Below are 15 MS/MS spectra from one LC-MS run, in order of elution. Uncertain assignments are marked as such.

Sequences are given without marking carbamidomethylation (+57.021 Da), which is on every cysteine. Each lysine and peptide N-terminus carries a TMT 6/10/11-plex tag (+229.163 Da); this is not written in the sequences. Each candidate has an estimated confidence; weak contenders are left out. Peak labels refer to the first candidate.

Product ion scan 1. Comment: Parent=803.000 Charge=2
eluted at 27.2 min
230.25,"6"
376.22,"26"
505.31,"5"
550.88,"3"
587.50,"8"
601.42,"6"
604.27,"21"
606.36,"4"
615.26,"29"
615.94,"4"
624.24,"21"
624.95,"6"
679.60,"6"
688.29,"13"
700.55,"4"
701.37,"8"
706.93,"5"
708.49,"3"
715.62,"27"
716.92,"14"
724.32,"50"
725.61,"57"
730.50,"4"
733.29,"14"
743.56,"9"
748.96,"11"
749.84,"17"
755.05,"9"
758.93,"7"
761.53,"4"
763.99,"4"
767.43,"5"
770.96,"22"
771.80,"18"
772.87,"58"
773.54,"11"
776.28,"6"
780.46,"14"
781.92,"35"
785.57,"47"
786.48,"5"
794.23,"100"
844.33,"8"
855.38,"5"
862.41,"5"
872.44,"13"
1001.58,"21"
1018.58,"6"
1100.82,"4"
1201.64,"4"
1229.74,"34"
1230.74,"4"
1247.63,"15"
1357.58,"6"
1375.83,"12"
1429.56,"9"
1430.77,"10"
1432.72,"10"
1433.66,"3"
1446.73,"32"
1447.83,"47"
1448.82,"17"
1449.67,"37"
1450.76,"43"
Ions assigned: 376.22 -> y1; 505.31 -> y2; 604.27 -> y3; 733.29 -> y4; 862.41 -> y5; 1018.58 -> y6; 587.50 -> b1; 743.56 -> b2; 872.44 -> b3; 1001.58 -> b4; 1100.82 -> b5; 550.88 -> b5^2; 1229.74 -> b6; 615.26 -> b6^2; 844.33 -> y5-H2O; 725.61 -> b2-H2O; 855.38 -> b3-NH3; 715.62 -> a2; 1201.64 -> a6; 794.23 -> parent-H2O^2; 1230.74 -> b6 iso1
Shortlist:
1. KREEVEK: 0.98
Mods: only the fixed ones; Intensity explained: 37%; Cleavages seen: 6 of 6; Residues the ladder does not order: none

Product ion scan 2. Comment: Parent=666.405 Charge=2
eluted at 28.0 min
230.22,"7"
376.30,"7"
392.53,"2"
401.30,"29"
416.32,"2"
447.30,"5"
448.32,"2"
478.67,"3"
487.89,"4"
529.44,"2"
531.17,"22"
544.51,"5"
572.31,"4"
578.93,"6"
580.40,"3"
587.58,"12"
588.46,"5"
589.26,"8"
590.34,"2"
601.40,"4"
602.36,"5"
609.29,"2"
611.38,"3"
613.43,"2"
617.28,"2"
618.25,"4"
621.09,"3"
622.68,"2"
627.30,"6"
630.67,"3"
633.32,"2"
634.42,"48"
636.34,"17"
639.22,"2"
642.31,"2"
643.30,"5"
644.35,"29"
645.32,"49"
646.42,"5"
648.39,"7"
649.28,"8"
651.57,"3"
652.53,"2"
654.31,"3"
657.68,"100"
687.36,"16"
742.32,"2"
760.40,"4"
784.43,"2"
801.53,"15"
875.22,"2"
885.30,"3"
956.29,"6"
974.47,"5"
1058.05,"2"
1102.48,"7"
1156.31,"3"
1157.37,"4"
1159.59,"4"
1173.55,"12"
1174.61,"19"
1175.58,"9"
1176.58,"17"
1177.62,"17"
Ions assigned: 376.30 -> y1; 447.30 -> y2; 645.32 -> y4; 801.53 -> y5; 401.30 -> y5^2; 416.32 -> b2; 531.17 -> b3; 687.36 -> b4; 885.30 -> b6; 627.30 -> y4-H2O; 657.68 -> parent-H2O^2; 646.42 -> y4 iso1
Shortlist:
1. SVDRPTAK: 0.60

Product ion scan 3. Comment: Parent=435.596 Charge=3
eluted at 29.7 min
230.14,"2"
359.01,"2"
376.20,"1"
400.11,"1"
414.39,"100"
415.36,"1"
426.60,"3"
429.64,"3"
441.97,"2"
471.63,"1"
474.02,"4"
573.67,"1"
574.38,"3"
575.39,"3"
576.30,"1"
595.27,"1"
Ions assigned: 474.02 -> y6^2; 429.64 -> parent-H2O^3
Shortlist:
1. EPM(ox)VARK: 0.90
Mods: oxidation on M3; Intensity explained: 6%; Cleavages seen: 1 of 6; Residues the ladder does not order: P2-K7

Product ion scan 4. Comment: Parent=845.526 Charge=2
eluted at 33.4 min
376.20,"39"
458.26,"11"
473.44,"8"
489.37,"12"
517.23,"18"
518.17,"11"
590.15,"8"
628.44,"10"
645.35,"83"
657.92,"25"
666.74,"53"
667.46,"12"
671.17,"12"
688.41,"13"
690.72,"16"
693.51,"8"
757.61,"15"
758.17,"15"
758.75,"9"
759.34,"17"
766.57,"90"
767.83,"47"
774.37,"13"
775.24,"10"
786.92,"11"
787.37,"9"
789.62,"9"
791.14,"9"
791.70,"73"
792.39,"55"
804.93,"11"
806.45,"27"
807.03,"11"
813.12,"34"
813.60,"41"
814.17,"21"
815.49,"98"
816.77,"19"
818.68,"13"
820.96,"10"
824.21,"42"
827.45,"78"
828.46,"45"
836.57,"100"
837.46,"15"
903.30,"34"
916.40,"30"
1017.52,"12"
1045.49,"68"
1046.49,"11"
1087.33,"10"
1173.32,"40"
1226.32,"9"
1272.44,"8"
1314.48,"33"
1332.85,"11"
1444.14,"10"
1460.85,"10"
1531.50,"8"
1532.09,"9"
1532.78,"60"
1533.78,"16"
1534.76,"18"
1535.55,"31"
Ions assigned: 376.20 -> y1; 645.35 -> y3; 774.37 -> y4; 903.30 -> y5; 787.37 -> b3; 916.40 -> b4; 1045.49 -> b5; 657.92 -> b7^2; 759.34 -> a3; 1017.52 -> a5; 836.57 -> parent-H2O^2; 1046.49 -> b5 iso1
Shortlist:
1. AKEEELRK: 0.95
Mods: only the fixed ones; Intensity explained: 26%; Cleavages seen: 4 of 7; Residues the ladder does not order: A1-E3, L6-R7

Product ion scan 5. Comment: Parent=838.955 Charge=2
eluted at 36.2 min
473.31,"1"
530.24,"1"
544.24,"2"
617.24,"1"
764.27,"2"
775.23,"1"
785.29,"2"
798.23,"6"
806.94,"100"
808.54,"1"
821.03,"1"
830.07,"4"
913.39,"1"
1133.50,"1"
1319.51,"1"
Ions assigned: 473.31 -> y2; 530.24 -> y3; 617.24 -> y4; 764.27 -> y5; 544.24 -> b3; 785.29 -> b5; 913.39 -> b6; 830.07 -> parent-H2O^2
Shortlist:
1. QGELQQM(ox)SGPK: 0.90
Mods: oxidation on M7; Intensity explained: 11%; Cleavages seen: 6 of 10; Residues the ladder does not order: Q1-E3, L4-Q5, P10-K11

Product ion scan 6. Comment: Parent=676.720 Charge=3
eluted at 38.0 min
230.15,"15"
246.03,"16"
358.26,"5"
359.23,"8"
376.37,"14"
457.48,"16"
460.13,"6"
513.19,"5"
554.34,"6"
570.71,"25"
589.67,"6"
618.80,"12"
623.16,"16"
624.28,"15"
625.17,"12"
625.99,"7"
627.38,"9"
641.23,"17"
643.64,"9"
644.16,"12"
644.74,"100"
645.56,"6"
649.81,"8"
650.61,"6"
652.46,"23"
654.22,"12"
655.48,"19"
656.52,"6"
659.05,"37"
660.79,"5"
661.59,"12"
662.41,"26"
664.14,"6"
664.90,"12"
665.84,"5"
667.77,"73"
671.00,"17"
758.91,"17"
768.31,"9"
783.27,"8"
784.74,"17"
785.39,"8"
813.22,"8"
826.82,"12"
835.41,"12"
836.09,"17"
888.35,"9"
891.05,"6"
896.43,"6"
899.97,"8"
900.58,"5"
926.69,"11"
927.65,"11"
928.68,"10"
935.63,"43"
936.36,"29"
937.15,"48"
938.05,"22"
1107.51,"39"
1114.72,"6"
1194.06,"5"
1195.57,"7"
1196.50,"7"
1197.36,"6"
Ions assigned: 376.37 -> y1; 513.19 -> y2; 627.38 -> y3; 888.35 -> y5; 1114.72 -> y7; 835.41 -> y10^2; 460.13 -> b2; 570.71 -> b6^2; 644.74 -> b7^2; 758.91 -> b9^2; 358.26 -> y1-H2O; 896.43 -> b4-H2O; 671.00 -> parent-H2O^3
Shortlist:
1. ETPKPEFNNHK: 0.90
Mods: only the fixed ones; Intensity explained: 23%; Cleavages seen: 8 of 10; Residues the ladder does not order: P3-K4, P5-E6

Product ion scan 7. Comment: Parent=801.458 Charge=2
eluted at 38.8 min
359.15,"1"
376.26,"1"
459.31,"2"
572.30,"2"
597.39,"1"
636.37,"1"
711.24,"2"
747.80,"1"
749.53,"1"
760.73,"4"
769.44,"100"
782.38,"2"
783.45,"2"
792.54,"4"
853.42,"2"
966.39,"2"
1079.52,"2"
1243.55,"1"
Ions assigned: 376.26 -> y1; 636.37 -> y3; 749.53 -> y4; 782.38 -> b5; 853.42 -> b6; 966.39 -> b7; 1079.52 -> b8; 792.54 -> parent-H2O^2
Shortlist:
1. ETHNAAIIM(ox)K: 0.90
Mods: oxidation on M9; Intensity explained: 12%; Cleavages seen: 5 of 9; Residues the ladder does not order: E1-A5

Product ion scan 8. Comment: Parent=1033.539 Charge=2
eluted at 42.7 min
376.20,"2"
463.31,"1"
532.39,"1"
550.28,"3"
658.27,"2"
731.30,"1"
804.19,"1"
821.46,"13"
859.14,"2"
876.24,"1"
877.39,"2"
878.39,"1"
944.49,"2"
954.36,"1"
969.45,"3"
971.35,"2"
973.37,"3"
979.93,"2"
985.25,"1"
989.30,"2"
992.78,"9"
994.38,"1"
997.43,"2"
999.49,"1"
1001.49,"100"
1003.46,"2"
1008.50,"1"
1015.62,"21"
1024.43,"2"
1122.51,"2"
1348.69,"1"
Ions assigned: 376.20 -> y1; 1122.51 -> y8
Shortlist:
1. RGQM(ox)PENPYSEVGK: 0.90
Mods: oxidation on M4; Intensity explained: 2%; Cleavages seen: 2 of 13; Residues the ladder does not order: R1-E6, N7-G13

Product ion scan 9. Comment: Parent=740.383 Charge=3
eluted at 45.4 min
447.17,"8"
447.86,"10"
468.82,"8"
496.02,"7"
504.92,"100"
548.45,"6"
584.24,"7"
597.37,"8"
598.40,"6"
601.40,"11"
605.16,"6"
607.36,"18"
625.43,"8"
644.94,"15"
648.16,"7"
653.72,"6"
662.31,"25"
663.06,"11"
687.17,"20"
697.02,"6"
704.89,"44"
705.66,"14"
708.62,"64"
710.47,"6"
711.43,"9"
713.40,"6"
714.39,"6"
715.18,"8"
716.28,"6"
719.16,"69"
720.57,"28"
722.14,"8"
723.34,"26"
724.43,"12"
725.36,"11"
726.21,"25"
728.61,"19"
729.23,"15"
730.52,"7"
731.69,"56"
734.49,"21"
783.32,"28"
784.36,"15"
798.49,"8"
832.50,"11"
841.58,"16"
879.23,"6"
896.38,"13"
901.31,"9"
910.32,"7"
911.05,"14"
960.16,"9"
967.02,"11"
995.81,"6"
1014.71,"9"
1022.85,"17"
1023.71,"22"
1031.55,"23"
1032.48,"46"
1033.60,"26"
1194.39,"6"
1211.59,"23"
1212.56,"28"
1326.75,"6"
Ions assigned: 625.43 -> y5; 726.21 -> y6; 783.32 -> y7; 896.38 -> y8; 1211.59 -> y11; 1326.75 -> y12; 728.61 -> y13^2; 960.16 -> y17^2; 601.40 -> b4; 447.17 -> b6^2; 504.92 -> b7^2; 548.45 -> b8^2; 605.16 -> b9^2; 662.31 -> b10^2; 719.16 -> b11^2; 841.58 -> b14^2; 1022.85 -> b17^2; 584.24 -> b4-NH3; 832.50 -> b14-H2O^2; 607.36 -> y5-H2O or b15^3; 734.49 -> parent-H2O^3; 784.36 -> y7 iso1
Shortlist:
1. AGSRYEDSNNLGTSHLLR: 0.99
Mods: only the fixed ones; Intensity explained: 41%; Cleavages seen: 13 of 17; Residues the ladder does not order: G2-R4, H15-L17

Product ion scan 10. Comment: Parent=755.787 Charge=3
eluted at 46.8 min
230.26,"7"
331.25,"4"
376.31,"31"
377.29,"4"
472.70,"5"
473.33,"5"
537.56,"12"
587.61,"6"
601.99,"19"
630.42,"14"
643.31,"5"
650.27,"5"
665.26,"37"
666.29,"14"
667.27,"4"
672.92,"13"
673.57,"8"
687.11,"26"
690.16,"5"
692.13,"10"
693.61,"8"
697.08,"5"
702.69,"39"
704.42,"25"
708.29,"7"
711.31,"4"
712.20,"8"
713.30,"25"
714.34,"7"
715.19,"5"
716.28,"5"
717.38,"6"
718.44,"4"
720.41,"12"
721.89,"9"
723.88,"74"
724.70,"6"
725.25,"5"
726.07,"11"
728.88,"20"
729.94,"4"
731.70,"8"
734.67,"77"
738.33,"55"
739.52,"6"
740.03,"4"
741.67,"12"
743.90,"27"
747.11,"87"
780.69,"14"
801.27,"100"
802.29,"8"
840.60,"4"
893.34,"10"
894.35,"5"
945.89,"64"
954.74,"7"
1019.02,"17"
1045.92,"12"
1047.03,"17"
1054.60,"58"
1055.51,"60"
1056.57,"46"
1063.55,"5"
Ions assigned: 376.31 -> y1; 665.26 -> y4; 893.34 -> y6; 1063.55 -> y8; 587.61 -> b1; 537.56 -> b3^2; 601.99 -> b4^2; 630.42 -> b5^2; 687.11 -> b6^2; 743.90 -> b7^2; 801.27 -> b8^2; 945.89 -> b11^2; 734.67 -> b7-H2O^2; 377.29 -> y1 iso1; 666.29 -> y4 iso1; 894.35 -> y6 iso1
Shortlist:
1. KKEEGIIDSSDK: 0.99
Mods: only the fixed ones; Intensity explained: 37%; Cleavages seen: 8 of 11; Residues the ladder does not order: K2-E3, S9-D11

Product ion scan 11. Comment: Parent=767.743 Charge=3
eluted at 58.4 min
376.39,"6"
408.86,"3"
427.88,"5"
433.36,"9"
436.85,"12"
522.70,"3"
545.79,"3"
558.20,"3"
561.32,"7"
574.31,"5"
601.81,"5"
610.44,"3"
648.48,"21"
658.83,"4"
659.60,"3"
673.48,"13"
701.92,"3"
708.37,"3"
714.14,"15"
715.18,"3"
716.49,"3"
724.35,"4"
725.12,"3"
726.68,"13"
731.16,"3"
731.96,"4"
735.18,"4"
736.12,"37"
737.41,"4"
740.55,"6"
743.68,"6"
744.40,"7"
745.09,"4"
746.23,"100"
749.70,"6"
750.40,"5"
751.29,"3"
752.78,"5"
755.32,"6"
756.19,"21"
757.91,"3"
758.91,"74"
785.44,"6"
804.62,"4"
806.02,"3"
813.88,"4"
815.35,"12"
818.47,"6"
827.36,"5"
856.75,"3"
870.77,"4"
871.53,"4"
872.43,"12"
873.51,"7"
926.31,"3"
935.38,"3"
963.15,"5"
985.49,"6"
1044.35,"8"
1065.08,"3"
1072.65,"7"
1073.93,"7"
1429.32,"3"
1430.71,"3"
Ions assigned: 433.36 -> y2; 561.32 -> y3; 648.48 -> y4; 785.44 -> y5; 1044.35 -> y8; 601.81 -> y10^2; 658.83 -> y11^2; 574.31 -> b4; 673.48 -> b5; 744.40 -> b6; 815.35 -> b7; 985.49 -> b9; 758.91 -> b15^2; 827.36 -> b16^2; 436.85 -> y6^2 or b8^2; 872.43 -> y6 or b8
Shortlist:
1. SSGLVAAGLNSAGDSHSQGK: 0.99
Mods: only the fixed ones; Intensity explained: 37%; Cleavages seen: 11 of 19; Residues the ladder does not order: S1-L4, G8-L9, S11-A12, G13-S15, G19-K20

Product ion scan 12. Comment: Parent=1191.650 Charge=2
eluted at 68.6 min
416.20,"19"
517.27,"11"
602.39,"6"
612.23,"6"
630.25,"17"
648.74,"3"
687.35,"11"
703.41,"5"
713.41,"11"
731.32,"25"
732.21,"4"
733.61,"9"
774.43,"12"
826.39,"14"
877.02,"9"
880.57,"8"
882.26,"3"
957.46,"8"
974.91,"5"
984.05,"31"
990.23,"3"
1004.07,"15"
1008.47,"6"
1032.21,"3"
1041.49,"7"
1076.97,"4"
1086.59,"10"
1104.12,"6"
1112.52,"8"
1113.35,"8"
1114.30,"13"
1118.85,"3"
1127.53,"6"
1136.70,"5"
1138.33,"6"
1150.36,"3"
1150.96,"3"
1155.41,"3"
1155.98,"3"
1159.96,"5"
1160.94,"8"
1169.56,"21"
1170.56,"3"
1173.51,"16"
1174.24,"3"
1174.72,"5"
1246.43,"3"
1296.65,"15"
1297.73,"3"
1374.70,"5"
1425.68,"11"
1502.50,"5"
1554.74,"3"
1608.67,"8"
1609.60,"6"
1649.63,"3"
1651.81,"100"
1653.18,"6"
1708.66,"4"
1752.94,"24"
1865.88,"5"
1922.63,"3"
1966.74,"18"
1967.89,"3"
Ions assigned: 733.61 -> y2; 880.57 -> y3; 1008.47 -> y4; 1136.70 -> y5; 1296.65 -> y6; 1425.68 -> y7; 1554.74 -> y8; 1651.81 -> y9; 826.39 -> y9^2; 1752.94 -> y10; 877.02 -> y10^2; 1865.88 -> y11; 1966.74 -> y12; 984.05 -> y12^2; 1041.49 -> y13^2; 416.20 -> b2; 517.27 -> b3; 630.25 -> b4; 731.32 -> b5; 957.46 -> b7; 1086.59 -> b8; 1246.43 -> b9; 1374.70 -> b10; 1502.50 -> b11; 1649.63 -> b12; 1004.07 -> b13^2; 612.23 -> b4-H2O; 602.39 -> a4; 703.41 -> a5; 713.41 -> b5-H2O or y7^2; 732.21 -> b5 iso1; 1297.73 -> y6 iso1; 1967.89 -> y12 iso1
Shortlist:
1. ADTLTPEECQQFKK: 0.99
Mods: only the fixed ones; Intensity explained: 69%; Cleavages seen: 13 of 13; Residues the ladder does not order: none

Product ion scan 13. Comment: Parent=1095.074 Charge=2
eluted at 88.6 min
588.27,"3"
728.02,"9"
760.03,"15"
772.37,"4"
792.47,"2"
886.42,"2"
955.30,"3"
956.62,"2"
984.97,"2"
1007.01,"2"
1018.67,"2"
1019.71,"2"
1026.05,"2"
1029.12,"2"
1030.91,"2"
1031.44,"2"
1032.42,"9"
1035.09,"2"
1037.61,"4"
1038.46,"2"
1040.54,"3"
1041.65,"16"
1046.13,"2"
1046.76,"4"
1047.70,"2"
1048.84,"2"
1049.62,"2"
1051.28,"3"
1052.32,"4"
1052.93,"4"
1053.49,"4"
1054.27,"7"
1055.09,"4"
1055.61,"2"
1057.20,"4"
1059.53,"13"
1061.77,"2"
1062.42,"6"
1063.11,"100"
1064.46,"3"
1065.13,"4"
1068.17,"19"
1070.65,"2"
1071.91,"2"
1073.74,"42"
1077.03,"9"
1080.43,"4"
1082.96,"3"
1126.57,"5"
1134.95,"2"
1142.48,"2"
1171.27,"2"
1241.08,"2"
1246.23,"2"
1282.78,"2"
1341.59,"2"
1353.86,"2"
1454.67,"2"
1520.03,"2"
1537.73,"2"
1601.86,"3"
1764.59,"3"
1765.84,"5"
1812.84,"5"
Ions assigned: 588.27 -> y5; 772.37 -> y7; 1812.84 -> y18; 1601.86 -> b14; 1037.61 -> y10-H2O; 1038.46 -> y10-H2O iso1
Shortlist:
1. M(ox)PSESAAQSLAVALPSQTR: 0.90
Mods: oxidation on M1; Intensity explained: 5%; Cleavages seen: 3 of 18; Residues the ladder does not order: P2-V12, A13-L14, P15-R19

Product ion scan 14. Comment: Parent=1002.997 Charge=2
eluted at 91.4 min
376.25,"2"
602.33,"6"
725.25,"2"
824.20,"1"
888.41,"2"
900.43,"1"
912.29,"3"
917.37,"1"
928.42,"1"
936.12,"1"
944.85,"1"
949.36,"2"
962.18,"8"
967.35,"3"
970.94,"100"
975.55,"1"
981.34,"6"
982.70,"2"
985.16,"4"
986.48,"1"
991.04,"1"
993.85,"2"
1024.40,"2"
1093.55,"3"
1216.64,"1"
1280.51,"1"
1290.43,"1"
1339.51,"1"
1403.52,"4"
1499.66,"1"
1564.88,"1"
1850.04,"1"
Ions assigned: 725.25 -> y6; 981.34 -> b6; 1280.51 -> b9
Shortlist:
1. FAM(ox)EQESLVSTYAQR: 0.60

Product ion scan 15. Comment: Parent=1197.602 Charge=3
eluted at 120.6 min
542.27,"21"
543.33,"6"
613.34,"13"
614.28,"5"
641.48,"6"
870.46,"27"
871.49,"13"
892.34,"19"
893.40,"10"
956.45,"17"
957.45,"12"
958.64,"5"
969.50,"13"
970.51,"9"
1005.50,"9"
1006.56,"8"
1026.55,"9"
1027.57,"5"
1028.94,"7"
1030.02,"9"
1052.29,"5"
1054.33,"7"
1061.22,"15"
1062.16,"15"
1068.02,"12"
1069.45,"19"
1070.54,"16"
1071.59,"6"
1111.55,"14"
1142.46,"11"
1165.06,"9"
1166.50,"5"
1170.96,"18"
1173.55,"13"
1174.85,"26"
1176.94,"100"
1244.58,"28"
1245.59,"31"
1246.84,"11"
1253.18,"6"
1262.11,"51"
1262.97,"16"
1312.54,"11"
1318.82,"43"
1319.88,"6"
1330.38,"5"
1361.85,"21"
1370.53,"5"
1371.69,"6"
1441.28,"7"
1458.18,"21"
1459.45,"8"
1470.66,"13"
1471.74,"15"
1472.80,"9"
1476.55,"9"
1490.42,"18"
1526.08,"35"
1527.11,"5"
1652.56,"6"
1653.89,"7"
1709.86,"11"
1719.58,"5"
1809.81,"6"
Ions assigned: 542.27 -> y5; 613.34 -> y6; 956.45 -> y9; 1069.45 -> y10; 1370.53 -> y13; 892.34 -> y17^2; 1061.22 -> y21^2; 641.48 -> b4; 870.46 -> b6; 969.50 -> b7; 1026.55 -> b8; 1173.55 -> b9; 1244.58 -> b10; 1470.66 -> b12; 1709.86 -> b15; 1068.02 -> b19^2; 1111.55 -> b20^2; 1262.11 -> b23^2; 1166.50 -> y11-H2O; 1165.06 -> y23-H2O^2; 543.33 -> y5 iso1; 614.28 -> y6 iso1; 871.49 -> b6 iso1; 957.45 -> y9 iso1; 1027.57 -> b8 iso1; 1070.54 -> y10 iso1
Shortlist:
1. VQALNDVGFAPEPAAVMGHSGEDLPM(ox)VAPGNVR: 0.90
Mods: oxidation on M26; Intensity explained: 41%; Cleavages seen: 15 of 32; Residues the ladder does not order: V1-L4, N5-D6, P11-E12, P13-A15, M17-H19, G21-D23, P25-V27, P29-R33

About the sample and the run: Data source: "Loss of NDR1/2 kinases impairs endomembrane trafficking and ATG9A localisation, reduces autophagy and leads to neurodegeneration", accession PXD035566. organism=Mus musculus. Sample details: strain: C57BL/6J background; material: hippocampus; time: postnatal day 20; extract: total proteome (phospho-enrichment flow-through), high-pH reversed-phase fraction; tmt mix: 5 control and 5 Ndr1/2 double knockout hippocampi; fraction: high-pH fraction 4. The digesting enzyme was trypsin. For these measurements the instrument was Orbitrap Eclipse and fragmentation was done by CID. Expect fragment mass errors of up to 0.5 m/z.